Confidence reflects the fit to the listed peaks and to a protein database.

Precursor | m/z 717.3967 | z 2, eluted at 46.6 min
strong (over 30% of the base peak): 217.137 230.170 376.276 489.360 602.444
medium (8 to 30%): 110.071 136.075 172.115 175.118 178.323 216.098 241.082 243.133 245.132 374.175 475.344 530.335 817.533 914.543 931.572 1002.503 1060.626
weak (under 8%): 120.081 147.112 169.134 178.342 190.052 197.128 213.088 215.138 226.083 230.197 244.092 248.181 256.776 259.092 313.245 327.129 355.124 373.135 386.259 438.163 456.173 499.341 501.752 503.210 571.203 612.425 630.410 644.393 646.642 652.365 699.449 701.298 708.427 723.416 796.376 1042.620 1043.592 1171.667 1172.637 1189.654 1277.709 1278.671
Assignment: MLEENTNILK(tmt)
Match confidence: 99%
Modified residues: a TMT 6/10/11-plex tag on K10
Chemical formula: C59[13C]4H109N14[15N]O20S
Calculated mass: 1432.7799 Da
Error: -0.7 ppm
Share of listed intensity explained: 71%
Backbone bonds with an ion: 7 of 9
From protein: Tropomodulin-3 (TMOD3, Q9NYL9)
Protein positions: 308-317
Species: Homo sapiens
Measured neutral mass: 1432.779 Da
Fragment assignments: 376.276 y1 +K(tmt); 489.360 y2 +L; 602.444 y3 +I; 817.533 y5 +TN; 931.572 y6 +N; 1060.626 y7 +E; 1189.654 y8 +E; 245.132 b2 +ML; 374.175 b3 +E; 503.210 b4 +E; 914.543 y6-NH3; 1042.620 y7-H2O; 1043.592 y7-NH3; 1171.667 y8-H2O; 1172.637 y8-NH3; 217.137 a2; 215.138 int. LE-CO; 216.098 int. NT; 226.083 int. EN-H2O; 241.082 int. EE-H2O; 243.133 int. LE; 244.092 int. EN; 259.092 int. EE; 355.124 int. EEN-H2O; 373.135 int. EEN; 230.170 intact tag

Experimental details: The biological material was derived from Homo sapiens. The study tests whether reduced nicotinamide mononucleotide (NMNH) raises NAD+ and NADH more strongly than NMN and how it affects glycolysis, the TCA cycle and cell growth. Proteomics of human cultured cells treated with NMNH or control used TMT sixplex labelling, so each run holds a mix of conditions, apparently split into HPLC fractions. Sample details: material: cultured cells. enzyme=trypsin. MS2 spectra: HCD, acquired on Orbitrap Fusion Lumos.